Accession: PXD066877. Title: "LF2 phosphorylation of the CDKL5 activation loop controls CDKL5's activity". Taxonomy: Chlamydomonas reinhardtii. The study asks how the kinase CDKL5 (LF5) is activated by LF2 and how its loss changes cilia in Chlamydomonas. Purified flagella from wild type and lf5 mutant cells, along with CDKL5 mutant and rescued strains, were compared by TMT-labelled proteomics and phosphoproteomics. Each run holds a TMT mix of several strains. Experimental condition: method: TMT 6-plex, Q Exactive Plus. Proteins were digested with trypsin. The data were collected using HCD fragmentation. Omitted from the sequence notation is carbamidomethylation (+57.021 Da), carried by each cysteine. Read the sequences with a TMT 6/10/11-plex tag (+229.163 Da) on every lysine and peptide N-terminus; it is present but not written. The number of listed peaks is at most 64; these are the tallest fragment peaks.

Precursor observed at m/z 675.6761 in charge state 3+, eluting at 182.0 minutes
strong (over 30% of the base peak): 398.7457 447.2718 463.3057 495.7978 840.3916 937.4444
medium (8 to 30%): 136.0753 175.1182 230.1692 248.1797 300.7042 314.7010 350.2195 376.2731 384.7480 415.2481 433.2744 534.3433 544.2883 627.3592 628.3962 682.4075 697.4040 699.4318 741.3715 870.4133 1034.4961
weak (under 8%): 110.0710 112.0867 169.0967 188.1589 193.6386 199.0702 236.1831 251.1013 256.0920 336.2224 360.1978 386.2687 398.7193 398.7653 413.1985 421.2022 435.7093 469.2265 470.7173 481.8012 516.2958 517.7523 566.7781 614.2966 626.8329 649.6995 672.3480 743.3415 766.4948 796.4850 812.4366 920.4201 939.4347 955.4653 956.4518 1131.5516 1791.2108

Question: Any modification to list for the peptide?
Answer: Yes. Modification list: phosphorylation on S13.

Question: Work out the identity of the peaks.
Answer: y1 +R = 175.1182 | y4 +GAG = 360.1978 | b1 +R = 386.2687 | b1²⁺ = 193.6386 | b3 +IE = 628.3962 | b3²⁺ = 314.7010 | b4 +A = 699.4318 | b4²⁺ = 350.2195 | b5 +P = 796.4850 | b5²⁺ = 398.7457 | b6²⁺ +P = 447.2718 | b7²⁺ +P = 495.7978 | y7-H3PO4 = 614.2966 | y8-H3PO4 = 743.3415 | y9-H3PO4 = 840.3916 | y10-H3PO4 = 937.4444 | y10-H3PO4²⁺ = 469.2265 | y11-H3PO4 = 1034.4961 | y11-H3PO4²⁺ = 517.7523 | y12-H3PO4 = 1131.5516 | b4-NH3 = 682.4075 | int AP = 169.0967 | Imm-R-NH3 = 112.0867 | intact tag = 230.1692

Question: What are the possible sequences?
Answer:
#1 RIEAPPPPPENAS[Phospho]GAGR	very strong, 99%

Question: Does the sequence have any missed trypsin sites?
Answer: 1 missed: after R1.